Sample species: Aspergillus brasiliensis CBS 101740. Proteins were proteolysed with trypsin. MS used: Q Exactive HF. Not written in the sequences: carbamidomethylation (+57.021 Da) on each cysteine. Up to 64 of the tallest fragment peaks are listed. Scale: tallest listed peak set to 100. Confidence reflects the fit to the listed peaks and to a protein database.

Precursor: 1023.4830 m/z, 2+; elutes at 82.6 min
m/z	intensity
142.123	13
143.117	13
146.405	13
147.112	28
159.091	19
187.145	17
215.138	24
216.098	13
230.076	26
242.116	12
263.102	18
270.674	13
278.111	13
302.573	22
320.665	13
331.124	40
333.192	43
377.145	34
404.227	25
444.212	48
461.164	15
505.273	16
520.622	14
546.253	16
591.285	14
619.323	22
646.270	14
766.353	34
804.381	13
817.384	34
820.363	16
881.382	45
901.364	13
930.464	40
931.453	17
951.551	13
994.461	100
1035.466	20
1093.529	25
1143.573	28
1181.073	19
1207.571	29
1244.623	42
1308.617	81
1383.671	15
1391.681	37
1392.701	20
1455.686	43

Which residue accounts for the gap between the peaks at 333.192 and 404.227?
The gap comes to 71.035. The residue that fits is alanine (A), residue mass 71.037.

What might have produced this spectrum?
LTNDFFTNVLDM[Oxidation]NTAWK (99%)

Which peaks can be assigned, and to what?
ion	m/z
y1	147.112
y2	333.192
y3	404.227
y4	505.273
y5	619.323
y6	766.353
y7	881.382
y8	994.461
y9	1093.529
y10	1207.571
y11	1308.617
y12	1455.686
b2	215.138
b4	444.212
y7-CH4SO	817.384
y8-CH4SO	930.464
y10-CH4SO	1143.573
y11-CH4SO	1244.623
b9-NH3	1035.466
a2	187.145
internal-TN	216.098
internal-ND	230.076
internal-DF	263.102
internal-TND	331.124
internal-NDF	377.145
Imm-W	159.091

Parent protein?
Catalase-peroxidase (katG, A0A1L9UU10), residues 665 to 681.

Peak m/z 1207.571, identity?
What appears at m/z 1207.571 is y10, namely the last 10 residues (NVLDMNTAWK), charge 1+.

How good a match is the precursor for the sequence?
Calculated m/z: 1023.4855; error: -2.4 ppm.